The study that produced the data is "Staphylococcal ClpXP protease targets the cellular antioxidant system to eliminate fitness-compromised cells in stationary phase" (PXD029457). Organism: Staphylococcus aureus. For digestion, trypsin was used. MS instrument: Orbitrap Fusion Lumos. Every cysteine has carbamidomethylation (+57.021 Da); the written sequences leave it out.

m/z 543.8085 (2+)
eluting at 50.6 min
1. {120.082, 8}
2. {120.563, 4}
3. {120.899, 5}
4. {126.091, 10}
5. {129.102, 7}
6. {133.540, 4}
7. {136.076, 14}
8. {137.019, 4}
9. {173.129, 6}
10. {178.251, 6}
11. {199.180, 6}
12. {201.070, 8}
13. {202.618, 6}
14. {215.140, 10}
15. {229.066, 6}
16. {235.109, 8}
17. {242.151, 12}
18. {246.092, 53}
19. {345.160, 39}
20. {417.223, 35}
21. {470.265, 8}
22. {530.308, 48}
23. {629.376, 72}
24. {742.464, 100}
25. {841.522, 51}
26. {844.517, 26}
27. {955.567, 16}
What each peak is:
229.066 → b2-NH3
242.151 → int. IGA
246.092 → b2
345.160 → b3
417.223 → y5
530.308 → y6
629.376 → y7
742.464 → y8
841.522 → y9
955.567 → y10
Proposed peptide: MNVLVIGAGGR 99%
Modified residues: none
Chemical formula: C46H83N15O13S
Monoisotopic mass: 1085.6015 Da
Precursor error: +0.8 ppm
Explained intensity: 75%
Protein: Phosphoribosylamine--glycine ligase (purD, P65895)
Species: Staphylococcus aureus
Neutral mass: 1085.602 Da
Residues whose order the peaks leave open: G7-R11